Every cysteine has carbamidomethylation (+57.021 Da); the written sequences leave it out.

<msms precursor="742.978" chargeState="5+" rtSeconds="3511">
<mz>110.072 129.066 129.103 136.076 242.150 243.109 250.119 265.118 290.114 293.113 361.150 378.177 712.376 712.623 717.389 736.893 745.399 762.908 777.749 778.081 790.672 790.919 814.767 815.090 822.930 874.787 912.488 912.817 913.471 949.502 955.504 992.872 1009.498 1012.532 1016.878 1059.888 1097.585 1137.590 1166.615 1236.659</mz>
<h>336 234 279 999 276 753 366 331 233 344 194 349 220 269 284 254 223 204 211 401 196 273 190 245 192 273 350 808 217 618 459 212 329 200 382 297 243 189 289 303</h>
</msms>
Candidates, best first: {"AGNYEEALQLYQHAVQYFLHVVKYEAQGDKAK": 0.90}
Modified residues: none; Calculated mass: 3709.8529 Da; Explained intensity: 51%; Organism: Homo sapiens; Precursor neutral mass: 3709.854 Da; Stretches of unproven order: A1-G2, Y4-A7, L8-Q9, Y11-Q12, A14-V15, Q16-L19, H20-V21, Y24-E25, A26-K32
Annotation: {"110.072": "H immonium", "129.066": "b2", "129.103": "y1-H2O", "136.076": "Y immonium", "243.109": "b3", "717.389": "y7", "736.893": "y13^2", "777.749": "y20^3", "778.081": "y20^3 isotope", "874.787": "y22^3", "912.488": "y23^3", "912.817": "y23^3 isotope", "992.872": "y25^3", "1009.498": "y9", "1012.532": "y17^2", "1097.585": "y19^2", "1137.590": "y10", "1236.659": "y11"}

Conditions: organism=Homo sapiens. Protease used: trypsin. Fragmentation technique: HCD.